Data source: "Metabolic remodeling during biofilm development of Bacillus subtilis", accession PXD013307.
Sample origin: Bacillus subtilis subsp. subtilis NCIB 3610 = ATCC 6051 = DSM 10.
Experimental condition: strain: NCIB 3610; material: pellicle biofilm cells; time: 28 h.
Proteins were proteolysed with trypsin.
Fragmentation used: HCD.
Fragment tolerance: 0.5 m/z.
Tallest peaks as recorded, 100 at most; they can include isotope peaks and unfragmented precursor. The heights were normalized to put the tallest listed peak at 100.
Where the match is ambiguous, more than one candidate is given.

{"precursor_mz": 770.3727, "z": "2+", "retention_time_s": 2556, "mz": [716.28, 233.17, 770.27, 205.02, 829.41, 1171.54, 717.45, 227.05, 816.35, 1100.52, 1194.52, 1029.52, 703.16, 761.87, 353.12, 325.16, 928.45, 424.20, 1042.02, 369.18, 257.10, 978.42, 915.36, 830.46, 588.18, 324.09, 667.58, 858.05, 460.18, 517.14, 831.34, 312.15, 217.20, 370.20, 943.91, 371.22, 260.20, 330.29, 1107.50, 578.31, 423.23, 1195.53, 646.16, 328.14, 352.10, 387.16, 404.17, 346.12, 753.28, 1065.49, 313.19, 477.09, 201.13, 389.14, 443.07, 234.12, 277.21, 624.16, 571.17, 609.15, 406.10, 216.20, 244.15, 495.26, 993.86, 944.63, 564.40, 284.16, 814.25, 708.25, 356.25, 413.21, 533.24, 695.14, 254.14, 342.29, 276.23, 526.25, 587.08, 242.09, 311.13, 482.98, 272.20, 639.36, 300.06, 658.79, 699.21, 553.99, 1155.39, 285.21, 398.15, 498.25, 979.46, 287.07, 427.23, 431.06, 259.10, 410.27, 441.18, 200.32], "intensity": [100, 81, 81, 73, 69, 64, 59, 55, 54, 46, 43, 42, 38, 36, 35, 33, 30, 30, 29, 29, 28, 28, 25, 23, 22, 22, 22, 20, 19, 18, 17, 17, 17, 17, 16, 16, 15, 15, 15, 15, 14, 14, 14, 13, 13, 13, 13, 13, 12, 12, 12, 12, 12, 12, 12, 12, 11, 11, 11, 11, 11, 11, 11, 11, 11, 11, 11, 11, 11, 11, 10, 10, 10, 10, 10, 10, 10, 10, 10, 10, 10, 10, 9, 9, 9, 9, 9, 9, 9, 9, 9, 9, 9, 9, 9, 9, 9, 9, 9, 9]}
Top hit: TMLSEFQDQAELK (0.99)
Molecular formula: C66H106N16O24S
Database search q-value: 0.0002
Protein: UPF0340 protein YwlG (ywlG, P39157)
Position in protein: 10-22
Measured neutral mass: 1538.731 Da
Peaks accounted for:
a2: 205.02
b2: 233.17
y2-18: 242.09
y2: 260.20
b3-18: 328.14
b3: 346.12
y3: 389.14
y4: 460.18
y5: 588.18
y6: 703.16
y8: 978.42
y8 M+1: 979.46
y9: 1107.50
y10: 1194.52
y10 M+1: 1195.53